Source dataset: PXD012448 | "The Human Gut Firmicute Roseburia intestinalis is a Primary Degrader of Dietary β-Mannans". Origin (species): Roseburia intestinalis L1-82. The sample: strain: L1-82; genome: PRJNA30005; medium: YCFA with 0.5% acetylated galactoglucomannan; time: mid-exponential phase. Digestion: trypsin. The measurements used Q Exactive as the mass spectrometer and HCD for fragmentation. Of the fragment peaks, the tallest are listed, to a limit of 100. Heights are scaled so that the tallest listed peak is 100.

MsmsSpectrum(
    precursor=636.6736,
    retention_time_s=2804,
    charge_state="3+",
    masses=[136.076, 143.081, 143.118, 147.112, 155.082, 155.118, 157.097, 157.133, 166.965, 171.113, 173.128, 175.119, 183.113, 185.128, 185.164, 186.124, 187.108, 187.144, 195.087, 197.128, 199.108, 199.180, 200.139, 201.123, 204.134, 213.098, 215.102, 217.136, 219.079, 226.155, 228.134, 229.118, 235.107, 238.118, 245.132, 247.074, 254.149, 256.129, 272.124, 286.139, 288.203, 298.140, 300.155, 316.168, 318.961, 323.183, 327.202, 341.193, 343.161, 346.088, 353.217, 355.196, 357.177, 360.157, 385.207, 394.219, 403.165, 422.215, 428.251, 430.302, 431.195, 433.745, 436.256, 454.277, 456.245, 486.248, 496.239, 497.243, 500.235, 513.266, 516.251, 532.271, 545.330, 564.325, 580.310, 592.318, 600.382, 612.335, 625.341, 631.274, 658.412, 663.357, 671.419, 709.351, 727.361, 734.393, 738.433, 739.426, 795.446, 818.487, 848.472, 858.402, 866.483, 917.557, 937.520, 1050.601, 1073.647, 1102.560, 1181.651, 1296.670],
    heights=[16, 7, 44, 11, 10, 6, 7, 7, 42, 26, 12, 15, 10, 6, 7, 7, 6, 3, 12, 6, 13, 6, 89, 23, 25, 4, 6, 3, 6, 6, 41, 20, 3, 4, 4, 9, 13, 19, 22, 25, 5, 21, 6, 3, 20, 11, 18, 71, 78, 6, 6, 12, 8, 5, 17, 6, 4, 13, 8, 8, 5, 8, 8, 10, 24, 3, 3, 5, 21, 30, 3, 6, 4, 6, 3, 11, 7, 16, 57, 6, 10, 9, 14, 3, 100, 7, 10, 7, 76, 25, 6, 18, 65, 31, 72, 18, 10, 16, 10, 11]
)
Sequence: (cam)-VADLGVDMLAAGIGNIHGK
How sure: 0.90
Mods: carbamidomethylation on the N-terminus | Molecular formula: C82H138N24O26S | Theoretical neutral mass: 1906.9935 Da | Precursor error: +2.9 ppm | Bonds covered: 16 of 18 | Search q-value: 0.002 | Observed mass: 1906.999 Da | Order taken from the database: G12-I13, G14-N15
Assigned peaks: 143.081 -> internal-AA | 143.118 -> internal-LG-CO | 147.112 -> y1+ | 157.097 -> b1+ | 157.133 -> internal-LA-CO | 171.113 -> internal-LG | 185.128 -> internal-LA | 186.124 -> y2-H2O+ | 187.108 -> y2-NH3+ | 195.087 -> internal-HG | 200.139 -> a2+ | 201.123 -> internal-DL-CO | 204.134 -> y2+ | 215.102 -> internal-VD | 217.136 -> internal-ML-CO | 219.079 -> internal-DM-CO | 228.134 -> b2+ | 229.118 -> internal-DL | 245.132 -> internal-ML | 247.074 -> internal-DM | 272.124 -> internal-GVD | 286.139 -> internal-DLG | 300.155 -> internal-ADL | 316.168 -> internal-MLA | 323.183 -> y3-H2O+ | 341.193 -> y3+ | 343.161 -> b3+ | 357.177 -> internal-ADLG | 360.157 -> internal-DML | 385.207 -> internal-DLGV | 403.165 -> internal-GVDM | 422.215 -> internal-GNIH | 428.251 -> a4+ | 431.195 -> internal-DMLA | 433.745 -> y9++ | 454.277 -> y4+ | 456.245 -> b4+ | 513.266 -> b5+ | 612.335 -> b6+ | 625.341 -> y6+ | 709.351 -> b7-H2O+ | 727.361 -> b7+ | 795.446 -> y8+ | 858.402 -> b8+ | 866.483 -> y9+ | 937.520 -> y10+ | 1050.601 -> y11+ | 1181.651 -> y12+ | 1296.670 -> y13+